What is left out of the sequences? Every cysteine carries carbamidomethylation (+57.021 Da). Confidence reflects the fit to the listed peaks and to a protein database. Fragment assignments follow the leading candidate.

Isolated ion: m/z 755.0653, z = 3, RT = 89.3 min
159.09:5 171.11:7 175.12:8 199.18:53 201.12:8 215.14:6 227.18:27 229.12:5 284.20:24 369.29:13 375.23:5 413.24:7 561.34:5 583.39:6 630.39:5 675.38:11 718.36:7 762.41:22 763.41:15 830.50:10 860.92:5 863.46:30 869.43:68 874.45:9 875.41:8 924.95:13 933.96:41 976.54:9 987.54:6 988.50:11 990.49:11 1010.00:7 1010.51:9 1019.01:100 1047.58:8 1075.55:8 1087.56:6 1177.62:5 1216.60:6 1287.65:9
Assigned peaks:
y19 2+: 1019.01
y16 2+: 869.43
a2: 199.18
y17 2+: 933.96
y8: 863.46
b2: 227.18
b3: 284.20
y7: 762.41
y17-H2O 2+: 924.95
b9: 988.50
y6: 675.38
y18 2+: 990.49
b12: 1287.65
y9: 976.54
y19-NH3 2+: 1010.51
internal-VT: 201.12
y1: 175.12
y20 2+: 1075.55
y10: 1047.58
b8: 875.41
internal-LG: 171.11
internal-LGIE: 413.24
y19-H2O 2+: 1010.00
b11: 1216.60
internal-LT: 215.14
b10: 1087.56
y3: 375.23
internal-VE: 229.12
y16-NH3 2+: 860.92
y5: 561.34
Interpretation: LLGIEPDDLVEALTSNSVVTR + a sodium ion in place of a proton (+21.982 Da) (site open)
Certainty: probable, 90%
Neutral mass: 2262.174 Da

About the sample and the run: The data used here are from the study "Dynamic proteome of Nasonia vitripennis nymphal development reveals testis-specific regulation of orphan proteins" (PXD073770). Organism: Nasonia vitripennis. Protein cleavage by trypsin. Instrument = Q Exactive HF.